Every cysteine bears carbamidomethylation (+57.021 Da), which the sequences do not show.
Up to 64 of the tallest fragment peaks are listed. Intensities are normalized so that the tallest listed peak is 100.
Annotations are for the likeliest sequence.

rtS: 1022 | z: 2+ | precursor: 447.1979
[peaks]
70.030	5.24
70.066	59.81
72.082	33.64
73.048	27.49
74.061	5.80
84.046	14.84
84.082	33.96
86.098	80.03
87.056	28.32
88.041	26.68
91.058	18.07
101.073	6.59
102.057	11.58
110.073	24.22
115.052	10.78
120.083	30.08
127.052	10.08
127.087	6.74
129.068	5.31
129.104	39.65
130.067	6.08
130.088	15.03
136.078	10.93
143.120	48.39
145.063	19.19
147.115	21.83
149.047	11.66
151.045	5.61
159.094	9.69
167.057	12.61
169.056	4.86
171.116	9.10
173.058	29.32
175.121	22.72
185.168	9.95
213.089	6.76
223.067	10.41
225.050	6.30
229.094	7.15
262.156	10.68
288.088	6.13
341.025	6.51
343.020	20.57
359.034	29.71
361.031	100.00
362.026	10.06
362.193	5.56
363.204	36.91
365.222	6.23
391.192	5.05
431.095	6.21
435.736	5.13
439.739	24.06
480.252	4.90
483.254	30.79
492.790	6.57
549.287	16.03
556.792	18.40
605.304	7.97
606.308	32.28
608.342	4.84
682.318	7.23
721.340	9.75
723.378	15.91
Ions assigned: y1 +R = 175.121 | y2 +S = 262.156 | y3 +T = 363.204 | y4 +W = 549.287 | y5 +G = 606.308 | y6 +D = 721.340 | b2 +DG = 173.058 | b3 +D = 288.088 | a1 = 88.041 | a2 = 145.063 | imm. T = 74.061 | imm. W = 159.094
Candidate: DGDGWTSR - 99%
Modified residues: none; Molecular formula: C36H52N12O15; Mass error: +15.4 ppm; Share of listed intensity explained: 19%; Bond coverage: 6 of 7; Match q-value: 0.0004; Protein: Calreticulin (CALR, P27797); Location: 29-36; Neutral mass: 892.381 Da; Residues whose order the peaks leave open: D1-G2

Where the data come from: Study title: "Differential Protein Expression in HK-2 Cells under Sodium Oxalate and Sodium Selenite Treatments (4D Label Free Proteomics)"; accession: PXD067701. The sample was sourced from Homo sapiens. Sample details: strain: HK-2; material: cells; treatment: sodium oxalate. Digestion enzyme: trypsin. Instrument: Q Exactive (fragmentation by HCD).